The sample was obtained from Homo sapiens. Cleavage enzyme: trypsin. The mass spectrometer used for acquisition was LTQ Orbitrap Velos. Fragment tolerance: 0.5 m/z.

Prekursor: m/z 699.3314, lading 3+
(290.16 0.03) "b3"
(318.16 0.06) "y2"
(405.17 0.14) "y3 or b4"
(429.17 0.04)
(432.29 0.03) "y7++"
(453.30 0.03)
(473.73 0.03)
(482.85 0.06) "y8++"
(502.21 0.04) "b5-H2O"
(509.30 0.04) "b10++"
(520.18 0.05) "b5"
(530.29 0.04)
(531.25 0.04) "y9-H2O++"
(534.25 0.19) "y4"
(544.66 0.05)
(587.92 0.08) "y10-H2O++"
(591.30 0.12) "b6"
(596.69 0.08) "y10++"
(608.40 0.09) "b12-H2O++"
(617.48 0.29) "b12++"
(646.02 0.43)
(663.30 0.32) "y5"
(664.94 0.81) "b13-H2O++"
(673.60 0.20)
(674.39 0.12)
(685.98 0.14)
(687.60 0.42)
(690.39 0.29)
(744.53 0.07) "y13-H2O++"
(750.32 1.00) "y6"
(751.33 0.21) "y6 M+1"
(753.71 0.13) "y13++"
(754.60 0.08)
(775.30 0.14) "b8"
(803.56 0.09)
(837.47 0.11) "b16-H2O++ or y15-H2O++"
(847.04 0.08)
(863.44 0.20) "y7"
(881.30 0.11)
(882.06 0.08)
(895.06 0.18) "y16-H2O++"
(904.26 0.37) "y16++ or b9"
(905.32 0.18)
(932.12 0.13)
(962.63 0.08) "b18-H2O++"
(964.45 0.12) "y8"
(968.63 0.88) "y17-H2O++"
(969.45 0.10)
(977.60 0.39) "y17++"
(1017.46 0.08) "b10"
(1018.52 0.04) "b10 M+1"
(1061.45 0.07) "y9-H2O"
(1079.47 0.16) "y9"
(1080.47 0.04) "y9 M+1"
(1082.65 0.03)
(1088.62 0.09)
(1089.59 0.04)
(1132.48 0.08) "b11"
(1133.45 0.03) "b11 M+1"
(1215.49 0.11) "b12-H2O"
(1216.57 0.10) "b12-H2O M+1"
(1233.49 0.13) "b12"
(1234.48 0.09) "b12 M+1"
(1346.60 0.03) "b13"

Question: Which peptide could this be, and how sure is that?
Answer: AAFDDAIAELDTLSEESYK[+8.0142]
Confidence in the match: 99%